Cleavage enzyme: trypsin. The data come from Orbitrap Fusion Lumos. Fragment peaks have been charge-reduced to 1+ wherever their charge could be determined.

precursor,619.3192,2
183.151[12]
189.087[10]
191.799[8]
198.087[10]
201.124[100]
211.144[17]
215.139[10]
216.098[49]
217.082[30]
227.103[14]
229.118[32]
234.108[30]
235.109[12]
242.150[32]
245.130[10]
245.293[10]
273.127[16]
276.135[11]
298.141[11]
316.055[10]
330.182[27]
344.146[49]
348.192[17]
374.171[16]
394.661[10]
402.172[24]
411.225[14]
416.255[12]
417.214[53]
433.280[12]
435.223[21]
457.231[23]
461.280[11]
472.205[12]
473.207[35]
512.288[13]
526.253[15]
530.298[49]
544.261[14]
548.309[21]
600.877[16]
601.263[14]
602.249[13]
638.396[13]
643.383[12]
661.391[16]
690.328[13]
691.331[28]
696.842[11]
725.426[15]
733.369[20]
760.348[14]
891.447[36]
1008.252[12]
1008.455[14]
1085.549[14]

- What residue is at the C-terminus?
  Serine (S).

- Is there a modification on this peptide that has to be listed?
  Negative.

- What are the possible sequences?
  SLFSIIDDLQS
Assignment confidence: near certain

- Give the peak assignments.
  b2+ 201.12, y2-H2O+ 216.10, y2-NH3+ 217.08, internal ID 229.12, y2+ 234.11, internal FS 235.11, internal LQ 242.15, b3-H2O+ 330.18, internal IDD 344.15, b3+ 348.19, b4-H2O+ 417.21, b4+ 435.22, internal IIDD 457.23, internal DDLQ 472.21, b5-H2O+ 530.30, b5+ 548.31, b6-H2O+ 643.38, b6+ 661.39, y6+ 690.33, b8+ 891.45